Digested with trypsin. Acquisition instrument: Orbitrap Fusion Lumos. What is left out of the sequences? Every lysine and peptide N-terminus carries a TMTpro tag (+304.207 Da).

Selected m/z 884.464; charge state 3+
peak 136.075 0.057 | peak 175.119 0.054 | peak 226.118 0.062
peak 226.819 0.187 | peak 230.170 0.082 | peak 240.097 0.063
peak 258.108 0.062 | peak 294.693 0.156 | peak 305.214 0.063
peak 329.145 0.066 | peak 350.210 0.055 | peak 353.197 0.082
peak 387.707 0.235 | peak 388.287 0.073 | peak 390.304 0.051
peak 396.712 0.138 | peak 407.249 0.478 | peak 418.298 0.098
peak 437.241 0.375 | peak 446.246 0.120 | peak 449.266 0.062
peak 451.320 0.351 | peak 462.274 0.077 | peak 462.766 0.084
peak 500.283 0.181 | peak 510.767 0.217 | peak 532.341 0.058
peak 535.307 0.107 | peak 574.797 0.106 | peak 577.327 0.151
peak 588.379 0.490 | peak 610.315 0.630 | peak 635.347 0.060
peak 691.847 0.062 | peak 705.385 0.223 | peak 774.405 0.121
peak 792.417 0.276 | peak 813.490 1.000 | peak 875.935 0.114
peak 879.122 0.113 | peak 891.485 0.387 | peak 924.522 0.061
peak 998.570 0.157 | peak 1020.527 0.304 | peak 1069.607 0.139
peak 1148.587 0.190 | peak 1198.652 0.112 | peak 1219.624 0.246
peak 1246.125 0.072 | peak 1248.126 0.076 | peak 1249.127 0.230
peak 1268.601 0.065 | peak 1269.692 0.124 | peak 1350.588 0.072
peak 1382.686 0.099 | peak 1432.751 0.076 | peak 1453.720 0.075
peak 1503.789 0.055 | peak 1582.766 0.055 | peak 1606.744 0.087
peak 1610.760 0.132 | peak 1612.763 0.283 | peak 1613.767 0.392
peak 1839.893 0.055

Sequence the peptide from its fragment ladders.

A neutral mass of 2650.370 Da follows from the precursor at m/z 884.464 with charge 3+.

From a start of water plus a proton (19.018), the y ions read from the C-terminal end:
y1 451.320: +432.302 = K(+304.21)
y2 588.379: +137.059 = H
y4 813.490: +225.111 = a mass that would fit P + Q
y6 998.570: +185.080 = a mass that would fit A + N, or G + Q
y7 1069.607: +71.037 = A
y8 1198.652: +129.045 = E
y9 1269.692: +71.040 = A
y10 1432.751: +163.059 = Y
y11 1503.789: +71.038 = A
Mass difference, last y ion to MH+: 1147.59 = an unresolved gap

b series, N-terminal residue first, counted from a proton (1.007):
b2 449.266: +448.259 = a mass that would fit G + S, after taking off the terminal +304.21
b3 577.327: +128.061 = Q
b4 705.385: +128.058 = Q
b5 792.417: +87.032 = S
b6 891.485: +99.068 = V
b7 1020.527: +129.042 = E
b8 1148.587: +128.060 = Q
b9 1219.624: +71.037 = A
b10 1382.686: +163.062 = Y
b11 1453.720: +71.034 = A
b12 1582.766: +129.046 = E

These singly charged ions give only part of the sequence: {448.259}QQSVEQAYAEA{185.080}{225.111}HK.

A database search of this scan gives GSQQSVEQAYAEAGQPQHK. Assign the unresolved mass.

[+304.2071]-GS accounts for the 448.259 gap (calc. 448.261).
GQ accounts for the 185.080 gap (calc. 185.080).
PQ accounts for the 225.111 gap (calc. 225.111).
The whole peptide comes to 2650.360 Da, against 2650.370 measured.

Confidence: 0.99
Peaks accounted for: {"136.08": "Y immonium", "226.12": "int(QP)", "240.10": "int(EQ-H2O)", "258.11": "int(EQ)", "294.69": "y2²⁺", "305.21": "intact tag", "329.15": "int(EQA)", "350.21": "y3-NH3²⁺", "407.25": "y4²⁺", "449.27": "b2", "451.32": "y1", "462.77": "y5-NH3²⁺", "535.31": "y7²⁺", "577.33": "b3", "588.38": "y2", "635.35": "y9²⁺", "705.39": "b4", "774.41": "b5-H2O", "792.42": "b5", "813.49": "y4", "891.49": "b6", "924.52": "y5-NH3", "998.57": "y6", "1020.53": "b7", "1069.61": "y7", "1148.59": "b8", "1198.65": "y8", "1219.62": "b9", "1269.69": "y9", "1382.69": "b10", "1432.75": "y10", "1453.72": "b11", "1503.79": "y11", "1582.77": "b12"}